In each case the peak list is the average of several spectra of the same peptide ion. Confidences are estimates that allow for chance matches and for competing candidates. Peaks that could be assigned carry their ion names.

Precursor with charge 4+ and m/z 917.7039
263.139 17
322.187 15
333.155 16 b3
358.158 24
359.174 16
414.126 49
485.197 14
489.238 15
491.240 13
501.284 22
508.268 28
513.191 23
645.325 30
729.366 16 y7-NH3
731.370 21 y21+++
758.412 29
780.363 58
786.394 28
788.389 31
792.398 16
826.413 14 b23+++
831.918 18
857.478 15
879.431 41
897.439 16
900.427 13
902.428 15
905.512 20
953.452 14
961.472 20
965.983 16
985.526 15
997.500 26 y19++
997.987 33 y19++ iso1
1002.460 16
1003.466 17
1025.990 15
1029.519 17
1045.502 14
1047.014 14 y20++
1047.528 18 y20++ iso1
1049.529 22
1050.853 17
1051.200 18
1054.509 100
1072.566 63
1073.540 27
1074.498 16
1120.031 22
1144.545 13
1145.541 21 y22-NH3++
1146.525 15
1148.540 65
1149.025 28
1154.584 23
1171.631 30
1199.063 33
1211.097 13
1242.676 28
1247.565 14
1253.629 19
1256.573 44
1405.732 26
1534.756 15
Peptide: QFGWPMGPAYLLDVVGIDTAHHAQAVM[Oxidation]AAGFPQR
Estimated probability: 50%
Also possible: QFGWPM[Oxidation]GPAYLLDVVGIDTAHHAQAVMAAGFPQR (confidence 5%); another sequence or form (confidence 45%)
Positional isomers that this scan does not fully resolve.

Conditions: Sample from Escherichia coli. Fragment ions were generated by HCD.